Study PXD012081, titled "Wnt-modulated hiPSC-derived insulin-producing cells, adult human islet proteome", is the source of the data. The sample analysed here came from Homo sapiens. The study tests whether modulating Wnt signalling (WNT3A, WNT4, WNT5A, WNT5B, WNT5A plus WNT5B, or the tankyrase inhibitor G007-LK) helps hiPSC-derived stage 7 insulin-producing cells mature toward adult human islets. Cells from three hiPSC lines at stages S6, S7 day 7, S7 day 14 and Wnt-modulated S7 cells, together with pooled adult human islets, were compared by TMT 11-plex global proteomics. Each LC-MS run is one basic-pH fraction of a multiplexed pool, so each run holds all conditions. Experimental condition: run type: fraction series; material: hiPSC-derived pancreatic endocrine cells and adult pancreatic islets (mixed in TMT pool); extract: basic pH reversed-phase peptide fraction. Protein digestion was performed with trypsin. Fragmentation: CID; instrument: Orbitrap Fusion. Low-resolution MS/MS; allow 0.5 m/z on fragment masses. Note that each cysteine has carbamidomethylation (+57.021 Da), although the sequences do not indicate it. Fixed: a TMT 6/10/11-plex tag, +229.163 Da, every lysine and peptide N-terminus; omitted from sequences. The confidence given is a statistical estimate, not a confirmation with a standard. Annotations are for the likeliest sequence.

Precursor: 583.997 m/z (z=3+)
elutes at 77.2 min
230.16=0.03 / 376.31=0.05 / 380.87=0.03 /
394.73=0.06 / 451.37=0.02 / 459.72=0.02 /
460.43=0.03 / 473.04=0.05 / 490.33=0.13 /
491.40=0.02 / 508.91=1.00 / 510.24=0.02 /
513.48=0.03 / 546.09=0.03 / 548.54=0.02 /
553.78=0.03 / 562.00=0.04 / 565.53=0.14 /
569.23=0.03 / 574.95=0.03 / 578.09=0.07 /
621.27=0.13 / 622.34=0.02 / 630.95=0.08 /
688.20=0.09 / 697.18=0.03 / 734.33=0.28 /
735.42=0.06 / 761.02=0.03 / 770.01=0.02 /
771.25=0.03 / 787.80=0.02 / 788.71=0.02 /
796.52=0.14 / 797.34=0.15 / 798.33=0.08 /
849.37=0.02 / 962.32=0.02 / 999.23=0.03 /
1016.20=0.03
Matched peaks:
mz,ion
376.31,y1 +K
490.33,y2 +N
621.27,y3 +M
734.33,y4 +I
849.37,y5 +D
394.73,b4 2+
451.37,b5 2+ +L
508.91,b6 2+ +D
565.53,b7 2+ +I
630.95,b8 2+ +M
688.20,b9 2+ +N
578.09,parent-H2O 3+
491.40,y2 M+1
622.34,y3 M+1
735.42,y4 M+1
Rank 1: LRCELDIMNK - 0.99
PTMs: only the fixed ones; Chemical formula: C69[13C]8H134N18[15N]2O21S2; Theoretical neutral mass: 1748.9683 Da; Matched intensity: 69%; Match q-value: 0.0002; Measured neutral mass: 1748.969 Da; Residues the ladder does not order: L1-E4